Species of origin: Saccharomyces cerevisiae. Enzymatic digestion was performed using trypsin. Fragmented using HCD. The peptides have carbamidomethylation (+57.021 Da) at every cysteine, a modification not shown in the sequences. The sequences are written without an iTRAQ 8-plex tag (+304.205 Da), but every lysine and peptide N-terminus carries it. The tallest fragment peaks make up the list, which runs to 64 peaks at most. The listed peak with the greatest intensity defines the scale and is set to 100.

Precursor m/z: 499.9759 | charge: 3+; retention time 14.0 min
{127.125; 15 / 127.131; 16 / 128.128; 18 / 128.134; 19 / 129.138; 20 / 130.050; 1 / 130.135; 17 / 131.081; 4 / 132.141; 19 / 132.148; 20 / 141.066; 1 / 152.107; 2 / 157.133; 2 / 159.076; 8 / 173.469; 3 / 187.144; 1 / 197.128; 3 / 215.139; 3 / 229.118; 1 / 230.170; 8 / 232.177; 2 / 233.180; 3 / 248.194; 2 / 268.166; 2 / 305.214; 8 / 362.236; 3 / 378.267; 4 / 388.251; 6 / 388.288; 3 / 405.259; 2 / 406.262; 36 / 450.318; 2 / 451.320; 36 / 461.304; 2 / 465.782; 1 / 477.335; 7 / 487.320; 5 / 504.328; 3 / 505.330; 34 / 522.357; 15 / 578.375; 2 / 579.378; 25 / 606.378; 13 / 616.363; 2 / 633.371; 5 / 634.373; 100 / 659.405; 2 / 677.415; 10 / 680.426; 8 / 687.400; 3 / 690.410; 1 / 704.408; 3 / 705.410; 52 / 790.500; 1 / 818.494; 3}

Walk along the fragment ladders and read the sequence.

Charge 3+ and m/z 499.9759 put the neutral mass of the precursor at 1496.906 Da.

y series | from C-terminus | start H2O + H+ (19.018):
y1 451.320: +432.302 = K(+304.21)
y2 522.357: +71.037 = A
y3 579.378: +57.021 = G
y4 680.426: +101.048 = T
From the end of the y ladder to the whole peptide (MH+): 817.49 = a stretch that the mass alone does not identify

b ladder (N-terminus first), start = proton (1.007):
b1 406.262: +405.255 = T with the terminal +304.21
b2 505.330: +99.068 = V
b3 634.373: +129.043 = E
b4 705.410: +71.037 = A
b5 818.494: +113.084 = L/I

Peptide match TVEALTGAK; calc. mass 1496.902 Da. The ladders do not distinguish L from I.

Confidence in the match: 99%
Peak identities:
131.081 → internal TG-CO
141.066 → internal TG-H2O
159.076 → internal TG
187.144 → internal LT-CO
197.128 → internal LT-H2O
215.139 → internal LT
229.118 → internal VE
305.214 → cleaved tag
378.267 → a_1+
388.251 → y_5-H2O++
406.262 → b_1+
451.320 → y_1+
477.335 → a_2+
487.320 → b_2-H2O+
505.330 → b_2+
522.357 → y_2+
579.378 → y_3+
606.378 → a_3+
616.363 → b_3-H2O+
634.373 → b_3+
677.415 → a_4+
680.426 → y_4+
687.400 → b_4-H2O+
705.410 → b_4+
790.500 → a_5+
818.494 → b_5+